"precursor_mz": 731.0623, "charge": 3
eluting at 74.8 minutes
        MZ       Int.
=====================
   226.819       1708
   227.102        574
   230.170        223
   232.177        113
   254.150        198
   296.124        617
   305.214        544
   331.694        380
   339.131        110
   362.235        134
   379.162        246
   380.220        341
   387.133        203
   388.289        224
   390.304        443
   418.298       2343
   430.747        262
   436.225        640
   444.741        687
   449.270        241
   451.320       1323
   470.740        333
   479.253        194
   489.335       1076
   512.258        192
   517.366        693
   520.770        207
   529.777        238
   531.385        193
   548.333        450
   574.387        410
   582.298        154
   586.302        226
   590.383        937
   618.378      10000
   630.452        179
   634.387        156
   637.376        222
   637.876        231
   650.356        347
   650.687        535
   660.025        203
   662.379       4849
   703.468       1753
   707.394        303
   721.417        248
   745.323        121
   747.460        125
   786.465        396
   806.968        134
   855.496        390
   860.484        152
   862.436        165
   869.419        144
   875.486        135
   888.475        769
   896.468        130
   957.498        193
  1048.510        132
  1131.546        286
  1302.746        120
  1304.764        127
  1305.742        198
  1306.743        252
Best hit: (tmtpro)-LM(ox)PPQFSLGNDGYK(tmtpro) - 0.85; else none of these - 0.15
Modifications: a TMTpro tag on the N-terminus, oxidation on M2 and a TMTpro tag on K14 | Elemental formula: C87[13C]14H157N19[15N]4O28S | Calculated mass: 2190.1640 Da | Protein match: Conserved hypothetical iron-regulated protein (Bd2410, Q6MKI0) | Residues: 190-203 | Species: Bdellovibrio bacteriovorus
What each peak is: intact tag (305.214), a1 (390.304), b1 (418.298), y1 (451.320), y6-NH3++ (470.740), y6++ (479.253), a3 (634.387), b3 (662.379), y6 (957.498)

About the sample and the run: Sample source (organism): Bdellovibrio bacteriovorus HD100. The sample: strain: HD100 and K-12 MG1655; material: cell pellet; genotype: wild type; medium: Ca/HEPES buffer. Digest: trypsin. The measurements were made on Orbitrap Fusion Lumos.